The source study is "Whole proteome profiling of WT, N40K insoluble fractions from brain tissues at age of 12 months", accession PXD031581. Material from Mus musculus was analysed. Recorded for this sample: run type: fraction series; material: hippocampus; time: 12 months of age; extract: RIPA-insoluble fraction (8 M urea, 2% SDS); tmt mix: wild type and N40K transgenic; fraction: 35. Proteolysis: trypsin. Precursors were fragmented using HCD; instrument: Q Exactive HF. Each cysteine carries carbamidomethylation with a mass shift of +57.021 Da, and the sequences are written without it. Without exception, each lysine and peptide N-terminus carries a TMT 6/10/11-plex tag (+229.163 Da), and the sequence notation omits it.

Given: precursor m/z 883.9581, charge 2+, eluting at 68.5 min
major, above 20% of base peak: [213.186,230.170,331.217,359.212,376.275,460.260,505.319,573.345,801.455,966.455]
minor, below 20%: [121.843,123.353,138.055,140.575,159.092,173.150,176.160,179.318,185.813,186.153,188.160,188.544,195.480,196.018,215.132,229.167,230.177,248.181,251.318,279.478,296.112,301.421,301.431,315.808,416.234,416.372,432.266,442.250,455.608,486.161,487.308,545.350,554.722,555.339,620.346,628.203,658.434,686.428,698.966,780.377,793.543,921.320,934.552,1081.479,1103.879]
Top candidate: ETLIDWCDEK
How sure: 99%
Also possible: nothing close
Modified residues: only the fixed ones
Calculated mass: 1765.8962 Da
Mass error: +3.1 ppm
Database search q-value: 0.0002
Precursor neutral mass: 1765.902 Da
Interpreted peaks: y1 = 376.275 | y2 = 505.319 | y3 = 620.346 | y4 = 780.377 | y5 = 966.455 | y6 = 1081.479 | b1 = 359.212 | b2 = 460.260 | b3 = 573.345 | b4 = 686.428 | b5 = 801.455 | y2-H2O = 487.308 | b2-H2O = 442.250 | b3-H2O = 555.339 | a1 = 331.217 | a2 = 432.266 | a3 = 545.350 | a4 = 658.434 | W immonium = 159.092 | intact tag = 230.170